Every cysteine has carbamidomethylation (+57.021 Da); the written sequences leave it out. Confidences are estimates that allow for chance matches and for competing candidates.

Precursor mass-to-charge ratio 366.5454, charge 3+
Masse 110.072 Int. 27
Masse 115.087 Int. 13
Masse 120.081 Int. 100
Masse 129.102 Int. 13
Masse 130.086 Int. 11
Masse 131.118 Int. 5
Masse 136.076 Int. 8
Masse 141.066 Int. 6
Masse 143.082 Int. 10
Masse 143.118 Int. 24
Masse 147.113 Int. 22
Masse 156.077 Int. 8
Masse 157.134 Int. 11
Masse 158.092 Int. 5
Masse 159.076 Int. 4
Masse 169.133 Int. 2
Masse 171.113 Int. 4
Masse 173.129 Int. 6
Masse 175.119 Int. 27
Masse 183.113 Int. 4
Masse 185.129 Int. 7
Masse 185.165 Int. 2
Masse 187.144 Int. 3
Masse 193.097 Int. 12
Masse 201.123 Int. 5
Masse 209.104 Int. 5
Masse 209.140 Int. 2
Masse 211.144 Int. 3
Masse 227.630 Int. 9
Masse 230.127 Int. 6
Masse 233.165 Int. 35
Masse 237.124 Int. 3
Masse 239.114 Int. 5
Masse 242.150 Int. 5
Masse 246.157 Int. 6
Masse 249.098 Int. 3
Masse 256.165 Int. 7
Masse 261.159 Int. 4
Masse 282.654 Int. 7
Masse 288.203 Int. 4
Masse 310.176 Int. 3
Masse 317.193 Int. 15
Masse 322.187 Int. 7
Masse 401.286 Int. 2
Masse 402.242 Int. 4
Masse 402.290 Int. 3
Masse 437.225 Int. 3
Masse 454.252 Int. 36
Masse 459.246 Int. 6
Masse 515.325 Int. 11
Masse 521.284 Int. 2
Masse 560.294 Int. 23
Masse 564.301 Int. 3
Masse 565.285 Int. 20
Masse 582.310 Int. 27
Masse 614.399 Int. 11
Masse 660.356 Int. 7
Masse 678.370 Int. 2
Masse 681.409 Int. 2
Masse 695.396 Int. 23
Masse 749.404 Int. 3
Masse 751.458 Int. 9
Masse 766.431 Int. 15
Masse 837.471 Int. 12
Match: FIAALQHAAR
Posterior probability: 0.99
Chemical formula: C50H80N16O12
Calculated monoisotopic mass: 1096.6142 Da
Intensity explained: 61%
Stretches of unproven order: F1-I2
Ions assigned: H immonium (110.072) | int. AA-CO (115.087) | F immonium (120.081) | int. AA (143.082) | int. IA-CO (157.134) | y1-NH3 (158.092) | y1 (175.119) | int. IA (185.129) | int. HA (209.104) | y4²⁺ (227.630) | a2 (233.165) | int. LQ (242.150) | y2 (246.157) | int. IAA (256.165) | b2 (261.159) | y3 (317.193) | y4-NH3 (437.225) | y4 (454.252) | y5-NH3 (565.285) | y5 (582.310) | y6-NH3 (678.370) | y6 (695.396) | y7-NH3 (749.404) | y7 (766.431) | y8 (837.471)

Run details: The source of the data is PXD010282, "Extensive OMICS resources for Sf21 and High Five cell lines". The study covers Spodoptera frugiperda and Trichoplusia ni. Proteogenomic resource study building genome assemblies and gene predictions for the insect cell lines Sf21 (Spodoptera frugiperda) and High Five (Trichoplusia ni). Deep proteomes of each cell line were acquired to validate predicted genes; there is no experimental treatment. Recorded for this sample: strain: Sf21; material: cells; extract: tryptic peptides, high pH reversed-phase prefractionated; method: MaxQuant Andromeda peak list, HCD FTMS. The peptides come from proteins digested with trypsin. Where isotope peaks gave a fragment's charge, it was converted to its singly charged m/z.